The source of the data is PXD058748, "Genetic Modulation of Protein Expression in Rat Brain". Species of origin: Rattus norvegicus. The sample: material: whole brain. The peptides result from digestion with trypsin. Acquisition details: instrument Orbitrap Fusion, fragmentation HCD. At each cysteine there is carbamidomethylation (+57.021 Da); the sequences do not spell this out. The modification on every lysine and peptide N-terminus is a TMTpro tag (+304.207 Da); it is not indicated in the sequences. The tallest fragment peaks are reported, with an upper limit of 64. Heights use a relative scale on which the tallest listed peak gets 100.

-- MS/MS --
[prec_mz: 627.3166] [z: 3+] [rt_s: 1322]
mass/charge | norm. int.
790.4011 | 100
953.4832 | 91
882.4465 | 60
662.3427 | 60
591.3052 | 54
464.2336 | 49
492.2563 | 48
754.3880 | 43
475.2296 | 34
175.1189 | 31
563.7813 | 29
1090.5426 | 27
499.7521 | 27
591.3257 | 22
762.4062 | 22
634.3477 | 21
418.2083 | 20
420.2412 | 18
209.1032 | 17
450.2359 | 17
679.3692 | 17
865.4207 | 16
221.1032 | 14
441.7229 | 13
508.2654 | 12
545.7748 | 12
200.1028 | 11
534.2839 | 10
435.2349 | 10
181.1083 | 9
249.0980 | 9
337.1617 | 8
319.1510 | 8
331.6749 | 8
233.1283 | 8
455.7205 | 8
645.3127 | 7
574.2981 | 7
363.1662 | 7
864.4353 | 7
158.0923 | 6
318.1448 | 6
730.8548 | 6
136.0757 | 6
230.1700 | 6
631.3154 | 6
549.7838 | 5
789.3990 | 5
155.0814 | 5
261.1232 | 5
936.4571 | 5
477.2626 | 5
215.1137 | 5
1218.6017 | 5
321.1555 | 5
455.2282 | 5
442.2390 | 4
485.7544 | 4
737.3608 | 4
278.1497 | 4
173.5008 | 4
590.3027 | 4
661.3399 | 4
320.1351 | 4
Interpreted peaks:
* 175.1189 = y1 +R
* 435.2349 = y3 +PY
* 492.2563 = y4 +G
* 591.3257 = y5 +V
* 754.3880 = y6 +Y
* 882.4465 = y7 +Q
* 441.7229 = y7²⁺
* 953.4832 = y8 +A
* 1090.5426 = y9 +H
* 545.7748 = y9²⁺
* 1218.6017 = y10 +Q
* 730.8548 = y14²⁺
* 420.2412 = b1 +D
* 477.2626 = b2 +G
* 534.2839 = b3 +G
* 591.3052 = b4 +G
* 662.3427 = b5 +A
* 790.4011 = b6 +Q
* 464.2336 = b7²⁺ +H
* 499.7521 = b8²⁺ +A
* 563.7813 = b9²⁺ +Q
* 645.3127 = b10²⁺ +Y
* 158.0923 = y1-NH3
* 321.1555 = y2-NH3
* 418.2083 = y3-NH3
* 475.2296 = y4-NH3
* 574.2981 = y5-NH3
* 737.3608 = y6-NH3
* 865.4207 = y7-NH3
* 936.4571 = y8-NH3
* 455.2282 = b7-H2O²⁺
* 455.7205 = b7-NH3²⁺
* 634.3477 = a5
* 762.4062 = a6
* 155.0814 = internal GP
* 181.1083 = internal HA-CO
* 200.1028 = internal AQ
* 209.1032 = internal HA
* 233.1283 = internal PY-CO
* 261.1232 = internal PY
* 318.1448 = internal GPY
* 337.1617 = internal AQH
* 363.1662 = internal AQY
* 136.0757 = imm(Y)
Peptide matches:
* DGGGAQHAQYVGPYR (0.99)
Modifications: only the fixed ones | Elemental formula: C76[13C]7H123N23[15N]2O25 | Theoretical neutral mass: 1878.9297 Da | Precursor mass error: -0.9 ppm | Explained intensity: 87% | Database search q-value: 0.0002 | Order not fixed by the main ion series: P13-Y14